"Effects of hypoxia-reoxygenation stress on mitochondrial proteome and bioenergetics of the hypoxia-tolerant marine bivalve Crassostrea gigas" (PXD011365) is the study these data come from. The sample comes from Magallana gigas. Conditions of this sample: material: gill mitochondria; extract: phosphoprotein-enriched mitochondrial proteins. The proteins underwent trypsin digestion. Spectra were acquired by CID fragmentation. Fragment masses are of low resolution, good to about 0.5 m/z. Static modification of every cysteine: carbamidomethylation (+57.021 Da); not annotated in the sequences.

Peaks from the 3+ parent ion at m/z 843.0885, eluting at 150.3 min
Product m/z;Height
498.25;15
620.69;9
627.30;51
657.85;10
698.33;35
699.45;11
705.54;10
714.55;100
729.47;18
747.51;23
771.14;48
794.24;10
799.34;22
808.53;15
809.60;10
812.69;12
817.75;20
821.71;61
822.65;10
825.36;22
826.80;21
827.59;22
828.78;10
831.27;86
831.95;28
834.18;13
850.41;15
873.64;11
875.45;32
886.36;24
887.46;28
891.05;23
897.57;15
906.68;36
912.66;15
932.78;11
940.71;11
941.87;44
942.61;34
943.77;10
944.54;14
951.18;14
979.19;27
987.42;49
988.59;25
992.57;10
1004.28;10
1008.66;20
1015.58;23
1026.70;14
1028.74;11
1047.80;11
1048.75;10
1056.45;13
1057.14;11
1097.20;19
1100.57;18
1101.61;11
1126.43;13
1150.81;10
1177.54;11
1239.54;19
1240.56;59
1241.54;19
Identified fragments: none made
Peptide candidates: unidentified
Neutral mass: 2526.244 Da